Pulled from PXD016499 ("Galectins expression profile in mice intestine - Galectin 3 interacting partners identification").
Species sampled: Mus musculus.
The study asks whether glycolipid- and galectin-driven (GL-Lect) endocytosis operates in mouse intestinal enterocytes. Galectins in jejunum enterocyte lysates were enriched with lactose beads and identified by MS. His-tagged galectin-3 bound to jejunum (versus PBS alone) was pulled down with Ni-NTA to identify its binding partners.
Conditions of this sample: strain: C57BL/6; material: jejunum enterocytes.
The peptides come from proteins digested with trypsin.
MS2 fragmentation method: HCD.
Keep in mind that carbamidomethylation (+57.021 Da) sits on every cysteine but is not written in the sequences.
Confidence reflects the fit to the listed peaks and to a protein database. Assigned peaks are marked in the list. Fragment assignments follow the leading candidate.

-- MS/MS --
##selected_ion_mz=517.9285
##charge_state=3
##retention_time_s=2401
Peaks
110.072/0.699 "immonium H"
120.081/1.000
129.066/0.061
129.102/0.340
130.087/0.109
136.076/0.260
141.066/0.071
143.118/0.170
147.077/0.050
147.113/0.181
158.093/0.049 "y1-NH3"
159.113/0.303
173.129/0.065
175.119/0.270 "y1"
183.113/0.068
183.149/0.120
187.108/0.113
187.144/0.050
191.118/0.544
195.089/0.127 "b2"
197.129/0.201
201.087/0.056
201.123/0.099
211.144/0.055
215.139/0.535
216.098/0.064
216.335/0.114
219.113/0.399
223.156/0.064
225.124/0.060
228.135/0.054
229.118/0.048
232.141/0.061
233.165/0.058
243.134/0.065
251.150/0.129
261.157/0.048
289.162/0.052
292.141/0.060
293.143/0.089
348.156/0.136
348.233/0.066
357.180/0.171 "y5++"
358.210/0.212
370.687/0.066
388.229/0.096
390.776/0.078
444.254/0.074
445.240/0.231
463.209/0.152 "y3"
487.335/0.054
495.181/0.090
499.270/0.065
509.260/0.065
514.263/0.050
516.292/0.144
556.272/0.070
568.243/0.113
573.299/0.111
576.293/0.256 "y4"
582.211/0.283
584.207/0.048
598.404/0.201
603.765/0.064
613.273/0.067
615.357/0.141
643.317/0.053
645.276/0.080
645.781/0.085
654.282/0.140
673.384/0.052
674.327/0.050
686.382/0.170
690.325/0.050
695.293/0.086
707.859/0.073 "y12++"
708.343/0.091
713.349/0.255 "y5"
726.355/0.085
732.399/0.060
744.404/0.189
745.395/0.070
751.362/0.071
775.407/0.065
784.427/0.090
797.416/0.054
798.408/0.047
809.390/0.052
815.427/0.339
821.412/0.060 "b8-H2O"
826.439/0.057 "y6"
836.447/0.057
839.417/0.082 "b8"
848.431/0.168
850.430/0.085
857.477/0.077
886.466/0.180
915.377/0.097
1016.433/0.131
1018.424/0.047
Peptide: HGLDTTTLHICQR
Assignment confidence: 99%
Modifications: only the fixed ones | Calculated monoisotopic mass: 1550.7624 Da | Mass error: +0.8 ppm | Intensity explained: 17% | Bonds covered: 7 of 12
Likely also present: FAELQSPNK [z=2] - y1 (147.11); b2 (219.11); y2 (261.16); b3 (348.16); y3 (358.21); y4 (445.24); y5 (573.30); y6 (686.38); y7 (815.43); y8 (886.47)